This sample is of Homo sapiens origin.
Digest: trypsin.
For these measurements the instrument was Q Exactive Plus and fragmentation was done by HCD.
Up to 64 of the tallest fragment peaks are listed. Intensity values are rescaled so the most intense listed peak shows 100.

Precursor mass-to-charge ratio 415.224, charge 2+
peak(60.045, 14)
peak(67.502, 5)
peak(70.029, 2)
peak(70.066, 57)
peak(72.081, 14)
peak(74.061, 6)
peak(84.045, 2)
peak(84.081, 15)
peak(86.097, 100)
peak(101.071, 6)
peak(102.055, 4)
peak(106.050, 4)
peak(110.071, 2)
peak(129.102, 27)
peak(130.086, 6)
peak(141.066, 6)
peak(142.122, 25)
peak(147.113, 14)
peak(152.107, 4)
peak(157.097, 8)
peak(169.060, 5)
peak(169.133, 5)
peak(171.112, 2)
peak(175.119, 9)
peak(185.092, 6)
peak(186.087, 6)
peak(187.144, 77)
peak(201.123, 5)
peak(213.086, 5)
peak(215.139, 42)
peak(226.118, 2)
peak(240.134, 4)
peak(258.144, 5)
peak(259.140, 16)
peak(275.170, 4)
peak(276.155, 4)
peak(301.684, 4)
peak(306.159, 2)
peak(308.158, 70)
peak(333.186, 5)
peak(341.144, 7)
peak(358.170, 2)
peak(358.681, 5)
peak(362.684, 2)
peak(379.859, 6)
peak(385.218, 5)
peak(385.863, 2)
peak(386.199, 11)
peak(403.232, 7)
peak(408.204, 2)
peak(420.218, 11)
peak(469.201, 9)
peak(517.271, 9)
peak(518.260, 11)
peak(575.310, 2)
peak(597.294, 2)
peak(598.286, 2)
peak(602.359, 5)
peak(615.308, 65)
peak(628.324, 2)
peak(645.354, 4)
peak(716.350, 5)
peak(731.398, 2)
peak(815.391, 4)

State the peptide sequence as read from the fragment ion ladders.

The precursor is at m/z 415.224, its charge is 2+, and its neutral mass is 828.433 Da.

y ions in order from the C-terminus, measured from water plus a proton (19.018):
y1 147.113: +128.095 = K
y2 275.170: +128.057 = Q
y3 403.232: +128.062 = Q
y4 518.260: +115.028 = D
y5 615.308: +97.048 = P
y6 716.350: +101.042 = T
From the last y ion to the whole peptide (MH+): 113.09 = L/I

ITPDQQK matches; calculated mass 828.434 Da. The masses do not tell L from I, so that choice is not read from the ladders.

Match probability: 99%
Peak annotations:
86.097 immonium L/I
187.144 a2
308.158 y5++
615.308 y5
70.066 immonium P
215.139 b2
129.102 y1-H2O
84.081 immonium K-NH3
147.113 y1
386.199 y3-NH3
518.260 y4
469.201 PDQQ internal
341.144 PDQ internal
403.232 y3
130.086 y1-NH3
74.061 immonium T
101.071 immonium Q
185.092 PD-CO internal
716.350 y6
385.218 y3-H2O
213.086 PD internal
358.681 y6++
258.144 y2-NH3
275.170 y2
84.045 immonium Q-NH3
597.294 y5-H2O
598.286 y5-NH3